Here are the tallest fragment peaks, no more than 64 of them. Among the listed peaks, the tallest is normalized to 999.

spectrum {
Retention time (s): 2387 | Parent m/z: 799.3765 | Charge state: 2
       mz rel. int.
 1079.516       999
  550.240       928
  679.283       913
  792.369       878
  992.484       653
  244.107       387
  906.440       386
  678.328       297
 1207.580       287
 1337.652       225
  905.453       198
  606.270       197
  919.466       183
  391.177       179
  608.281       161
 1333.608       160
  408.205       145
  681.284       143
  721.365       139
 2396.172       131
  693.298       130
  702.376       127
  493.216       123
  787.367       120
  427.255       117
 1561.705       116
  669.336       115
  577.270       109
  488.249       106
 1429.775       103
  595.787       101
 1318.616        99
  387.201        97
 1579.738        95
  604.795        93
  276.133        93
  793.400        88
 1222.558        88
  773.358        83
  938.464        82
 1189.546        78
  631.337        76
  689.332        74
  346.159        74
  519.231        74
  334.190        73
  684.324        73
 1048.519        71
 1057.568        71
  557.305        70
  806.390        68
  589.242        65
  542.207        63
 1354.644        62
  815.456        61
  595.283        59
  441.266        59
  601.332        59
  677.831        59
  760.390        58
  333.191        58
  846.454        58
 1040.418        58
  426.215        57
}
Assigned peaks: 244.107: b2; 276.133: internal FQ; 333.191: y3; 391.177: b3; 493.216: y4; 519.231: b4; 550.240: y5; 589.242: b5-NH3; 595.283: y11-H2O 2+; 595.787: y11-NH3 2+; 606.270: b5; 677.831: y12 2+; 679.283: y6; 693.298: b6; 792.369: y7; 806.390: b7; 905.453: y8; 919.466: b8; 992.484: y9; 1048.519: b9; 1079.516: y10; 1189.546: y11-H2O; 1207.580: y11; 1354.644: y12
Candidate: GWFQSSLLEGC(+57.02)GTR, 99%
Mods: carbamidomethylation on C11 | Formula: C69H104N20O22S | Error: +1.9 ppm | Explained intensity: 61% | Cleavages seen: 10 of 13 | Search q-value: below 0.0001 | Residues whose order the peaks leave open: G1-W2, G12-R14
Apparently also in the isolation window: IDVVINQITITPDR [z=2] - 387.201: y3; 427.255: b4; 488.249: y4; 601.332: y5; 702.376: y6; 1057.568: y9

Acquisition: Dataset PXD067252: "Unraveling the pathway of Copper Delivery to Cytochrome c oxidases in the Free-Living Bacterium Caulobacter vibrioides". Source organism: Caulobacter vibrioides NA1000. Recorded for this sample: strain: NA1000; material: whole cells. Digestion: trypsin. Instrument | timsTOF Pro.